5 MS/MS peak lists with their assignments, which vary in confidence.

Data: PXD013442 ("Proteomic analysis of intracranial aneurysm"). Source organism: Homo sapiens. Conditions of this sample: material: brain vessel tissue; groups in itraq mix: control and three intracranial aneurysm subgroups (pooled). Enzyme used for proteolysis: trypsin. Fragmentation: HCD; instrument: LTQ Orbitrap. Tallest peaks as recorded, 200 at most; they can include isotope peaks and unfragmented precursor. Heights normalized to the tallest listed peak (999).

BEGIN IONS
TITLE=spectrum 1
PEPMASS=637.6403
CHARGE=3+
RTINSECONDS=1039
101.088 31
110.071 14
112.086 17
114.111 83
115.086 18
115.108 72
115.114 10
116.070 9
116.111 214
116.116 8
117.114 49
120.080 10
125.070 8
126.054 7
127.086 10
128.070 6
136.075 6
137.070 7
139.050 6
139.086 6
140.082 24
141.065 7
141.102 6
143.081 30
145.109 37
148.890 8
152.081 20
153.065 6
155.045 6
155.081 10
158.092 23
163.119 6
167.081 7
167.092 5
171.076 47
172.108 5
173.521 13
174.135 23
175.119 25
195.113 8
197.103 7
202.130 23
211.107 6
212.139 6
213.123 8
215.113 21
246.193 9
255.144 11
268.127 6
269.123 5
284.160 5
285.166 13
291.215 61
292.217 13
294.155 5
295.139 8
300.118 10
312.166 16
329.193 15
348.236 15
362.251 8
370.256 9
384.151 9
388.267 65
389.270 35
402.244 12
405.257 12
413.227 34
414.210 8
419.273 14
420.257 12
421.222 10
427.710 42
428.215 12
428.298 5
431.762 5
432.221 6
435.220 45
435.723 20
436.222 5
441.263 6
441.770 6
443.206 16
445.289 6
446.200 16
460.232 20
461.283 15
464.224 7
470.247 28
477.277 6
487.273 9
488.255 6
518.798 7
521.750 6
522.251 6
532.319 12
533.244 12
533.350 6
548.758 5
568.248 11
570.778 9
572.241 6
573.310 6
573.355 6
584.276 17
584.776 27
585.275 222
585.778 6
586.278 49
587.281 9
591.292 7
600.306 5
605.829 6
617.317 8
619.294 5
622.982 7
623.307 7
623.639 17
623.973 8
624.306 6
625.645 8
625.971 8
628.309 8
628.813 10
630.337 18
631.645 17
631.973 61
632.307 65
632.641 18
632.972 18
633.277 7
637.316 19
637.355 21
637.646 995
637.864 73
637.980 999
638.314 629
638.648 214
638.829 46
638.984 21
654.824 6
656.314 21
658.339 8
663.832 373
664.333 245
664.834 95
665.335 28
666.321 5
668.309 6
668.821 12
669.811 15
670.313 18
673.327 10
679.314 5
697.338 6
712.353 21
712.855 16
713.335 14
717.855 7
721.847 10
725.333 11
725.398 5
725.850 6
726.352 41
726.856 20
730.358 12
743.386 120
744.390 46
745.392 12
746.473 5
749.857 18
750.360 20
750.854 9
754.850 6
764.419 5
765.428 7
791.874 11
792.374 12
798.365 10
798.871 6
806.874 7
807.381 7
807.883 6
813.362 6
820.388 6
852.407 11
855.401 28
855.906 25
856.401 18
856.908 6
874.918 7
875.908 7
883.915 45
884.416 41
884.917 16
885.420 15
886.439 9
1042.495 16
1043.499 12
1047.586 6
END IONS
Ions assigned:
175.119 → y1
329.193 → y3
460.232 → y4
573.310 → y5
630.337 → y6
743.386 → y7
1042.495 → y10
521.750 → y10++
628.309 → y12++
663.832 → y13++
749.857 → y15++
806.874 → y16++
855.401 → y17++
202.130 → b1
413.227 → b3
470.247 → b4
585.275 → b5
656.314 → b6
713.335 → b7
435.220 → b8++
584.776 → b11++
669.811 → b13++
726.352 → b14++
791.874 → b15++
820.388 → b16++
158.092 → y1-NH3
255.144 → y2-NH3
312.166 → y3-NH3
443.206 → y4-NH3
427.710 → y8-H2O++
591.292 → y11-NH3++
654.824 → y13-H2O++
798.365 → y16-NH3++
568.248 → b5-NH3
852.407 → b8-NH3
174.135 → a1
631.645 → p-H2O+++
631.973 → p-NH3+++
637.646 → p+++
127.086 → internal-GP-CO
143.081 → internal-P(+15.99)G-CO
155.081 → internal-GP
171.076 → internal-P(+15.99)G
269.123 → internal-PNG
284.160 → internal-P(+15.99)GL
285.166 → internal-AGR
300.118 → internal-P(+15.99)GE
384.151 → internal-PNGD
112.086 → R-NH3 immonium
145.109 → cleaved tag
114.111 → reporter
115.108 → reporter
115.114 → reporter
116.111 → reporter
116.116 → reporter
117.114 → reporter
428.215 → y8-H2O++ isotope
435.723 → b8++ isotope
436.222 → b8++ 2nd isotope
522.251 → y10++ isotope
586.278 → b5 isotope
587.281 → b5 2nd isotope
628.813 → y12++ isotope
632.307 → p-NH3+++ isotope
632.641 → p-NH3+++ 2nd isotope
632.972 → p-NH3+++ 3rd isotope
637.980 → p+++ isotope
638.314 → p+++ 2nd isotope
638.648 → p+++ 3rd isotope
664.333 → y13++ isotope
664.834 → y13++ 2nd isotope
665.335 → y13++ 3rd isotope
670.313 → b13++ isotope
726.856 → b14++ isotope
744.390 → y7 isotope
745.392 → y7 2nd isotope
750.360 → y15++ isotope
750.854 → y15++ 2nd isotope
792.374 → b15++ isotope
798.871 → y16-NH3++ isotope
807.381 → y16++ isotope
807.883 → y16++ 2nd isotope
855.906 → y17++ isotope
856.401 → y17++ 2nd isotope
856.908 → y17++ 3rd isotope
1043.499 → y10 isotope
Ranked matches:
- (+144.10)-GPNGDAGRP(+15.99)GEP(+15.99)GLMGPR: 40%

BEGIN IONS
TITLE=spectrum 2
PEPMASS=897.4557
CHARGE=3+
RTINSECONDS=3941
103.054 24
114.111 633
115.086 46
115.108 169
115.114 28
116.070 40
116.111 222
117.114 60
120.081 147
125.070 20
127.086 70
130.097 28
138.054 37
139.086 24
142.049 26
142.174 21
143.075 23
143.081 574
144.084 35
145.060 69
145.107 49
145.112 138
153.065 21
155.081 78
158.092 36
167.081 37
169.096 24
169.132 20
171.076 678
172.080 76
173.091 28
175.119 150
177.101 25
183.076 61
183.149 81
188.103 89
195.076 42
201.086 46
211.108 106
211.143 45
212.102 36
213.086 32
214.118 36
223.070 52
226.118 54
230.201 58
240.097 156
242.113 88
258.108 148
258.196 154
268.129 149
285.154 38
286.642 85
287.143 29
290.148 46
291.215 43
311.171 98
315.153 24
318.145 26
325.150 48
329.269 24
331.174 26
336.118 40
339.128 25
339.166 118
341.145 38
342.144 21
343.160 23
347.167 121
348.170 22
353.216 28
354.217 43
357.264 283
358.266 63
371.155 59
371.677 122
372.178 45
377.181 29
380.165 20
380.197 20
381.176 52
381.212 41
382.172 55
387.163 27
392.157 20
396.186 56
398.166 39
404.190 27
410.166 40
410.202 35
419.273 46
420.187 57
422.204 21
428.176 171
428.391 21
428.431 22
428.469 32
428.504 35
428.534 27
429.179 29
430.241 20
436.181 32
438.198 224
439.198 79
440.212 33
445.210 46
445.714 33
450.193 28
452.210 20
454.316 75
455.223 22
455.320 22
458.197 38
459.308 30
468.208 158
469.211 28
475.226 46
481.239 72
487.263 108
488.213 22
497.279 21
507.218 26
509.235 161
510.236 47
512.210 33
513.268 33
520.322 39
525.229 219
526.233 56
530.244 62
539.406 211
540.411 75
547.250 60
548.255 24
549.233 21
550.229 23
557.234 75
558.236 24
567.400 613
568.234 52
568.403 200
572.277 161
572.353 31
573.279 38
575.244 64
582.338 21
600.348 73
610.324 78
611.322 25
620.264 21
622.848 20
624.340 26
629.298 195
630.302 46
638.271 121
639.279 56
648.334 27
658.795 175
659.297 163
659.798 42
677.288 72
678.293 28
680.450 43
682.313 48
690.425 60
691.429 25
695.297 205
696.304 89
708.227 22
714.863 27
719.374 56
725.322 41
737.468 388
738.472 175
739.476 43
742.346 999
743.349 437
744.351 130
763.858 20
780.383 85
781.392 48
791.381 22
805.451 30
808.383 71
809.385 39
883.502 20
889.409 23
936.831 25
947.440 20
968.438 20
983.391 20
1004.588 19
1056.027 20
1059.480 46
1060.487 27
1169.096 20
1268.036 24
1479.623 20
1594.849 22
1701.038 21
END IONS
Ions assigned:
175.119 → y1
290.148 → y2
347.167 → y3
475.226 → y4
572.277 → y5
286.642 → y5++
629.298 → y6
315.153 → y6++
742.346 → y7
371.677 → y7++
889.409 → y8
445.210 → y8++
1059.480 → y10
530.244 → y10++
658.795 → y13++
258.196 → b1
357.264 → b2
454.316 → b3
567.400 → b4
680.450 → b5
737.468 → b6
1004.588 → b9
158.092 → y1-NH3
458.197 → y4-NH3
725.322 → y7-NH3
968.438 → y20-H2O++
230.201 → a1
329.269 → a2
539.406 → a4
240.097 → internal-GAE-H2O
242.113 → internal-P(+15.99)GA
258.108 → internal-GAE
268.129 → internal-P(+15.99)GP
318.145 → internal-P(+15.99)GF
325.150 → internal-GPP(+15.99)G
339.166 → internal-PP(+15.99)GA
371.155 → internal-P(+15.99)GAE
381.176 → internal-P(+15.99)GPP(+15.99)
381.212 → internal-PLP(+15.99)G
396.186 → internal-P(+15.99)GPQ
398.166 → internal-PQGD
428.176 → internal-P(+15.99)GAEG
438.198 → internal-P(+15.99)GPP(+15.99)G
468.208 → internal-PP(+15.99)GAE
488.213 → internal-P(+15.99)GFP(+15.99)G
509.235 → internal-P(+15.99)GPP(+15.99)GA
525.229 → internal-PP(+15.99)GAEG
568.234 → internal-P(+15.99)GPQGD
575.244 → internal-P(+15.99)GSP(+15.99)GF
120.081 → F immonium
145.107 → cleaved tag
114.111 → reporter
115.108 → reporter
115.114 → reporter
116.111 → reporter
117.114 → reporter
287.143 → y5++ isotope
348.170 → y3 isotope
358.266 → b2 isotope
372.178 → y7++ isotope
439.198 → internal-P(+15.99)GPP(+15.99)G isotope
445.714 → y8++ isotope
455.320 → b3 isotope
469.211 → internal-PP(+15.99)GAE isotope
510.236 → internal-P(+15.99)GPP(+15.99)GA isotope
526.233 → internal-PP(+15.99)GAEG isotope
540.411 → a4 isotope
568.403 → b4 isotope
573.279 → y5 isotope
630.302 → y6 isotope
659.297 → y13++ isotope
659.798 → y13++ 2nd isotope
738.472 → b6 isotope
739.476 → b6 2nd isotope
743.349 → y7 isotope
744.351 → y7 2nd isotope
1060.487 → y10 isotope
Ranked matches:
- (+144.10)-IVPLP(+15.99)GPP(+15.99)GAEGLP(+15.99)GSP(+15.99)GFP(+15.99)GPQGDR: 70%

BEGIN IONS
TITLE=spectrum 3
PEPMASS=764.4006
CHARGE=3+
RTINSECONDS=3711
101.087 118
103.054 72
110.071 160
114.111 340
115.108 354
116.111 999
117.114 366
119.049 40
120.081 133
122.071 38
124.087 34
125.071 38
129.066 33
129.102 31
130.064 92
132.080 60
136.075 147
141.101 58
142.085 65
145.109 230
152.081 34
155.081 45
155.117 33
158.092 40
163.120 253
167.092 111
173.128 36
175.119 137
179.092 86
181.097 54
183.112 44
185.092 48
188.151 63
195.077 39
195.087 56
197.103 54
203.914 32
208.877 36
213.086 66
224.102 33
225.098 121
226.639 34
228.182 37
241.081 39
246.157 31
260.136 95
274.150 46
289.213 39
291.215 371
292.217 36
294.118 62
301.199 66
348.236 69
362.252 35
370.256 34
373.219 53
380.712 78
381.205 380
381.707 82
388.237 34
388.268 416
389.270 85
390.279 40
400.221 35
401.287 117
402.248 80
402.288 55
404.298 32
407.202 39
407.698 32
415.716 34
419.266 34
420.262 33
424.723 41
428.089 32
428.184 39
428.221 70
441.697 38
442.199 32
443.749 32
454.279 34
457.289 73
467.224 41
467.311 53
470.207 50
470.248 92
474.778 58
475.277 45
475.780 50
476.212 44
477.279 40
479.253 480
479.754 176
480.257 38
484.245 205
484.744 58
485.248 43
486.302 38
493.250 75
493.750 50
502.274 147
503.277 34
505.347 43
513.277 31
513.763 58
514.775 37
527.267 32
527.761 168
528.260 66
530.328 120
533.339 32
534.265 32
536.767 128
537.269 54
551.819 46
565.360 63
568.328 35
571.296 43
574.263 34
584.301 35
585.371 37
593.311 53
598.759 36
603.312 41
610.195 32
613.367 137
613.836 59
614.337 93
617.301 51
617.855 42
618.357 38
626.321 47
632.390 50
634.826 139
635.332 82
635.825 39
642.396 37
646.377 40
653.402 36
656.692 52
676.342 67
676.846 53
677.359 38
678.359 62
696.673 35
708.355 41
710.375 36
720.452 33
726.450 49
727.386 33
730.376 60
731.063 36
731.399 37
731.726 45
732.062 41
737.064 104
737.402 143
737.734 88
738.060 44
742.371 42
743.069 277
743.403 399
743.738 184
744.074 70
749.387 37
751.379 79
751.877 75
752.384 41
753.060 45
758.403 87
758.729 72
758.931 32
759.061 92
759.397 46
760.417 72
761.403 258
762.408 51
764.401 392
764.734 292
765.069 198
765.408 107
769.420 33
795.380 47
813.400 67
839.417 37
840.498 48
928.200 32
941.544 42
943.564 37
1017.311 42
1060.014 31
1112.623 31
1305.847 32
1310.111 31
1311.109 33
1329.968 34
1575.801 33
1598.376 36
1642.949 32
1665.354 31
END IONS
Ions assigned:
175.119 → y1
401.287 → y3
530.328 → y4
677.359 → y5
260.136 → b1
646.377 → b3
761.403 → b4
381.205 → b4++
424.723 → b5++
493.250 → b6++
536.767 → b7++
593.311 → b8++
751.379 → b11++
158.092 → y1-NH3
613.367 → y5-CH4SO
726.450 → y6-CH4SO
840.498 → y7-CH4SO
443.749 → y7-H2O++
941.544 → y8-CH4SO
415.716 → b5-H2O++
484.245 → b6-H2O++
527.761 → b7-H2O++
584.301 → b8-H2O++
634.826 → b9-H2O++
742.371 → b11-H2O++
743.069 → p-CH4SO+++
758.403 → p-H2O+++
764.401 → p+++
502.274 → internal-NK(+144.10)D
110.071 → H immonium
145.109 → cleaved tag
114.111 → reporter
115.108 → reporter
116.111 → reporter
117.114 → reporter
381.707 → b4++ isotope
402.288 → y3 isotope
484.744 → b6-H2O++ isotope
485.248 → b6-H2O++ 2nd isotope
493.750 → b6++ isotope
503.277 → internal-NK(+144.10)D isotope
528.260 → b7-H2O++ isotope
537.269 → b7++ isotope
635.332 → b9-H2O++ isotope
743.403 → p-CH4SO+++ isotope
743.738 → p-CH4SO+++ 2nd isotope
744.074 → p-CH4SO+++ 3rd isotope
751.877 → b11++ isotope
752.384 → b11++ 2nd isotope
762.408 → b4 isotope
764.734 → p+++ isotope
765.069 → p+++ 2nd isotope
765.408 → p+++ 3rd isotope
Ranked matches:
- (+144.10)-N(+0.98)NK(+144.10)DSHSLTTNIM(+15.99)EILR: 95%
Mods: an iTRAQ 4-plex tag on the N-terminus, deamidation on N1, an iTRAQ 4-plex tag on K3 and oxidation on M13
Precursor error: -1.4 ppm
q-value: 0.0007
Organism: Homo sapiens

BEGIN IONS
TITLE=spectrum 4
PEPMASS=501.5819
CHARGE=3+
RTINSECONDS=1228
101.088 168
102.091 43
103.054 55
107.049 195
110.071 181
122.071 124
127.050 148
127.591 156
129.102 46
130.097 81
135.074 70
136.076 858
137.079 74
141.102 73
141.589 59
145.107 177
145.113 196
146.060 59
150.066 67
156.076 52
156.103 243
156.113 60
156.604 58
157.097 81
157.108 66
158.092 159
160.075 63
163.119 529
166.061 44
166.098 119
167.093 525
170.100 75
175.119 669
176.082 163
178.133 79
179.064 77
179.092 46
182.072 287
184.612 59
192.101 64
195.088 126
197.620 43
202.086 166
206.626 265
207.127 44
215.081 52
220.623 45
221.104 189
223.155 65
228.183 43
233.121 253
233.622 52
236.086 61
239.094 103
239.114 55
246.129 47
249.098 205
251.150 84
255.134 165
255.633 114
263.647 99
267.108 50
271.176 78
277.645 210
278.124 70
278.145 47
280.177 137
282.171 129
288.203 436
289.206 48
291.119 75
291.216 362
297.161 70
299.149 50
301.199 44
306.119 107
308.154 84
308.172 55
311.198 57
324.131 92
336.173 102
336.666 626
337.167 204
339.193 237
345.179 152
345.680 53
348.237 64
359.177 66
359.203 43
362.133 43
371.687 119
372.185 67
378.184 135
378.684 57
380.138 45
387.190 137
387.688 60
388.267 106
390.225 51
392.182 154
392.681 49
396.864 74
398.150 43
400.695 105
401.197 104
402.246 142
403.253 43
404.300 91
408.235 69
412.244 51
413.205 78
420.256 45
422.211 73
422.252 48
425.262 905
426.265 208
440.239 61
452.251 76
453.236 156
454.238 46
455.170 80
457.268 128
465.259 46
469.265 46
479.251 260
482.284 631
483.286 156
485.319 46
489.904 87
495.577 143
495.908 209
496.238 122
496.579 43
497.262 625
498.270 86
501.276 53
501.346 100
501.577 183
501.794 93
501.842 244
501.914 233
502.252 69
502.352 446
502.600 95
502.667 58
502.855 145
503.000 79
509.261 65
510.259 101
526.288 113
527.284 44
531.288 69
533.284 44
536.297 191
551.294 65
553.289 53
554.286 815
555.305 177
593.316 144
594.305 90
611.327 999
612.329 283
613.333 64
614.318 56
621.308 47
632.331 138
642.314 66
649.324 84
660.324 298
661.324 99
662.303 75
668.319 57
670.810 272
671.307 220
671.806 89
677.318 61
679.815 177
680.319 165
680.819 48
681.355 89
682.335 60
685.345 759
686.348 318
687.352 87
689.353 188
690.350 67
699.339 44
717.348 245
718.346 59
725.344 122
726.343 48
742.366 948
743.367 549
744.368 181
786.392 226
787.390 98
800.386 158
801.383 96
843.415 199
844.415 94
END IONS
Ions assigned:
175.119 → y1
288.203 → y2
425.262 → y3
611.327 → y4
742.366 → y5
371.687 → y5++
843.415 → y6
422.211 → y6++
282.171 → b1
141.589 → b1++
497.262 → b3
660.324 → b4
157.108 → y1-H2O
158.092 → y1-NH3
271.176 → y2-NH3
408.235 → y3-NH3
593.316 → y4-H2O
594.305 → y4-NH3
297.161 → y4-H2O++
725.344 → y5-NH3
413.205 → y6-H2O++
479.251 → b3-H2O
642.314 → b4-H2O
469.265 → a3
632.331 → a4
495.577 → p-H2O+++
495.908 → p-NH3+++
455.170 → internal-ME(+57.02)H
110.071 → H immonium
136.076 → Y immonium
137.079 → Y immonium isotope
289.206 → y2 isotope
372.185 → y5++ isotope
426.265 → y3 isotope
496.238 → p-NH3+++ isotope
498.270 → b3 isotope
612.329 → y4 isotope
613.333 → y4 2nd isotope
661.324 → b4 isotope
726.343 → y5-NH3 isotope
743.367 → y5 isotope
744.368 → y5 2nd isotope
844.415 → y6 isotope
Ranked matches:
- (+144.10)-HTNYTME(+57.02)HIR: 45%
- (+144.10)-HTNYTMEH(+57.02)IR: 30%
Too few site-determining ions to place the modification firmly.

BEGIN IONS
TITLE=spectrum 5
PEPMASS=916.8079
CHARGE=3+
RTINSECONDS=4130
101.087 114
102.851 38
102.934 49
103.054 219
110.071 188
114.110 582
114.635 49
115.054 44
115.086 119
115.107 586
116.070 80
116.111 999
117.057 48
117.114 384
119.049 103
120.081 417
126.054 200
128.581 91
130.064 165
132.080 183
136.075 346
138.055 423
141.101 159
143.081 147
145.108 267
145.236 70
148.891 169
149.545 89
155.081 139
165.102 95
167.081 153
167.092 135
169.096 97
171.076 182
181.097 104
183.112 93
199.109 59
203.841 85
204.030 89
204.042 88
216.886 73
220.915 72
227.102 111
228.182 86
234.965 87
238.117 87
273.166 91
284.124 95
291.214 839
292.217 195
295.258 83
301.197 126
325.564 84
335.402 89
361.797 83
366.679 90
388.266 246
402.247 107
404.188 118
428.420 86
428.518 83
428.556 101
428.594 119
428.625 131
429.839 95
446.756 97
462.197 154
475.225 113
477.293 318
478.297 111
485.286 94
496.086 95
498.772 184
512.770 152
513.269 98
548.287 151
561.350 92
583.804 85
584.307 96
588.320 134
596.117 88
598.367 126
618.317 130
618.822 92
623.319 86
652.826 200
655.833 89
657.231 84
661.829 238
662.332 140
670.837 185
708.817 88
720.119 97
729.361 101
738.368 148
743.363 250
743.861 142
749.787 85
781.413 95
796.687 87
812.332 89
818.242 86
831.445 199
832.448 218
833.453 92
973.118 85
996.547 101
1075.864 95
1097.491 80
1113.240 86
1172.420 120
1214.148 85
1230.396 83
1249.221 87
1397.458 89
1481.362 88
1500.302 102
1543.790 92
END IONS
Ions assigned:
291.214 → y1
477.293 → y2
831.445 → y5
273.166 → b1
475.225 → b3
512.770 → b6++
548.287 → b7++
583.804 → b8++
670.837 → b10++
588.320 → y3-NH3
618.317 → b9-H2O++
661.829 → b10-H2O++
743.363 → b11-H2O++
136.075 → Y immonium
145.108 → cleaved tag
114.110 → reporter
115.107 → reporter
116.111 → reporter
117.114 → reporter
292.217 → y1 isotope
478.297 → y2 isotope
513.269 → b6++ isotope
584.307 → b8++ isotope
618.822 → b9-H2O++ isotope
662.332 → b10-H2O++ isotope
743.861 → b11-H2O++ isotope
Ranked matches:
- (+144.10)-QSN(+0.98)NK(+144.10)YAASSYLSLTPEQWK(+144.10): 80%